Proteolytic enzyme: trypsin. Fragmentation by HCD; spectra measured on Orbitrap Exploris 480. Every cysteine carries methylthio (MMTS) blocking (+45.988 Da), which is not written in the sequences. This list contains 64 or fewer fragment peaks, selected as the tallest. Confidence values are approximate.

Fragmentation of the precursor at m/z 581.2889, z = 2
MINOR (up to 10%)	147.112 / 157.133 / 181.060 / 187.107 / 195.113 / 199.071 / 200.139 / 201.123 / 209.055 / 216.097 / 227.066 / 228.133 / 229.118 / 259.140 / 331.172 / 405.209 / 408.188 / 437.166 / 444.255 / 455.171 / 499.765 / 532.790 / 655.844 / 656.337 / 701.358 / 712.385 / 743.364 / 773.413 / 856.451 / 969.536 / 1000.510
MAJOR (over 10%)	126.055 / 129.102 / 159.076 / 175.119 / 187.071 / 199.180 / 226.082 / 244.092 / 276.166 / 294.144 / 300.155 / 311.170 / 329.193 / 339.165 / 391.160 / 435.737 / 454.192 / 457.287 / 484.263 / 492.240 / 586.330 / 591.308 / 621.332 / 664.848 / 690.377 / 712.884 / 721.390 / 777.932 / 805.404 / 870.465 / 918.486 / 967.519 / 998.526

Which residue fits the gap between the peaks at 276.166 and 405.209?
The difference is 129.043, which corresponds to glutamate (E), residue mass 129.043.

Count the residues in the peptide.
The peptide is 10 residues long.

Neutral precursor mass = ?
The calculation (m/z − 1.00728) × 2 returns 1160.563 Da.

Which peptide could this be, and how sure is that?
ENLDVVSETR (very high, 99%)

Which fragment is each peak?
- y1, 175.12
- VS internal, 187.11
- NL-CO internal, 200.14
- LD-CO internal, 201.12
- a2, 216.10
- b2-H2O, 226.08
- b2-NH3, 227.07
- NL internal, 228.13
- LD internal, 229.12
- b2, 244.09
- y2-NH3, 259.14
- y2, 276.17
- b3-H2O, 339.17
- y3, 405.21
- b4-H2O, 454.19
- b4-NH3, 455.17
- y4, 492.24
- y5, 591.31
- y6, 690.38
- y7, 805.40
- y8, 918.49
Probable co-eluting peptide: DALLSSRPSLDEKPGR, 3+, precursor 580.98. Ions: b2 187.07, b3 300.16, y3 329.19, y4 457.29, y5 586.33, y6 701.36, y9 998.53